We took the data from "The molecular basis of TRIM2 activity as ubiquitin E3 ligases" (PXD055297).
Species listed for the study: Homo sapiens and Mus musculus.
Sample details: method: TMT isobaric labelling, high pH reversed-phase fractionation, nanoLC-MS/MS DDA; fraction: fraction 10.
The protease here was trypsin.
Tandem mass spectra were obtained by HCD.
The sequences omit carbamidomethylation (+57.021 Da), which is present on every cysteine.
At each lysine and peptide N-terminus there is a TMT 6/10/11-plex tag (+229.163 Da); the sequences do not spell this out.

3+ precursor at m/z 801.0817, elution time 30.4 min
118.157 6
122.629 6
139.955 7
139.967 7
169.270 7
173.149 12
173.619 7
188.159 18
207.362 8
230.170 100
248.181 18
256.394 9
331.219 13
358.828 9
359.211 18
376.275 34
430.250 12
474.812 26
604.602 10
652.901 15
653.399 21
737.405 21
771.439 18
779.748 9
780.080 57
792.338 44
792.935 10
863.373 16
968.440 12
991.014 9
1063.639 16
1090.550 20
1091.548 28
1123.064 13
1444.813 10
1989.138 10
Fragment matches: 376.275 [y1]; 474.812 [y4^2]; 1063.639 [y5]; 652.901 [y8^2]; 359.211 [b1]; 430.250 [b2]; 792.338 [b5]; 863.373 [b6]; 331.219 [a1]; 779.748 [prec-CH4SO^3]; 230.170 [whole tag]; 653.399 [y8^2 iso1]
Putative peptide: EACSDAM[Oxidation]SGAIDTNKK
Confidence: very high, 99%
Runners-up: nothing close
Modified residues: oxidation on M7
Elemental formula: C90[13C]12H172N23[15N]3O35S2
Theoretical neutral mass: 2400.2233 Da
Intensity explained: 49%
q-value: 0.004
Source protein: G-protein coupled receptor-associated sorting protein 1 (Gprasp1, Q5U4C1)
Residues: 336-351
Measured neutral mass: 2400.223 Da